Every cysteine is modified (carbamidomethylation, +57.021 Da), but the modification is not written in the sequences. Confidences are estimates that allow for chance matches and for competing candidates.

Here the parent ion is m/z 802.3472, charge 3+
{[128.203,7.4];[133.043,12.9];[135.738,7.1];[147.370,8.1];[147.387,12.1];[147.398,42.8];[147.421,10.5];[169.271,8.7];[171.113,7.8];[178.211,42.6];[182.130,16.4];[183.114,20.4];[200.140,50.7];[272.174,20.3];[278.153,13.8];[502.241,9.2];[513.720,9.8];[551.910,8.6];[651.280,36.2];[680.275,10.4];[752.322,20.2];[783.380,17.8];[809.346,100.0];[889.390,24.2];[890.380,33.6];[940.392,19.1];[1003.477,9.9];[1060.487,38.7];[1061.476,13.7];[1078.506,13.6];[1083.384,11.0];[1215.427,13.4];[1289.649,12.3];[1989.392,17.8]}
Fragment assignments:
ion	m/z
y2	278.15
y6	651.28
y7	752.32
y8	809.35
y9	940.39
y11	1215.43
y10-NH3	1083.38
b8-H2O	889.39
b8-NH3	890.38
b9-NH3	1003.48
b9-NH3^2	502.24
b10-NH3	1060.49
a2	200.14
int(VA)	171.11
imm. C(cam)	133.04
Peptide candidates:
- QVAENNHNLGIDCMGTGSNDMK - 90%
Mods: only the fixed ones; Chemical formula: C94H153N31O37S3; Calculated monoisotopic mass: 2404.0206 Da; Precursor error: -0.3 ppm; Intensity explained: 57%; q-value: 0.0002; Source protein: T-complex protein 1 subunit epsilon (LOC113504153, A0A7E5WP28); Stretches of unproven order: Q1-I11, D12-C13, G17-D20, M21-K22

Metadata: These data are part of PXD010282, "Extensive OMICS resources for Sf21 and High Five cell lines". Organisms in this study: Spodoptera frugiperda and Trichoplusia ni. Recorded for this sample: strain: High Five; material: cells; extract: tryptic peptides, high pH reversed-phase prefractionated; method: MaxQuant Andromeda peak list, HCD FTMS. The protease used was trypsin. The software merged each recognised isotope cluster into one peak at charge 1.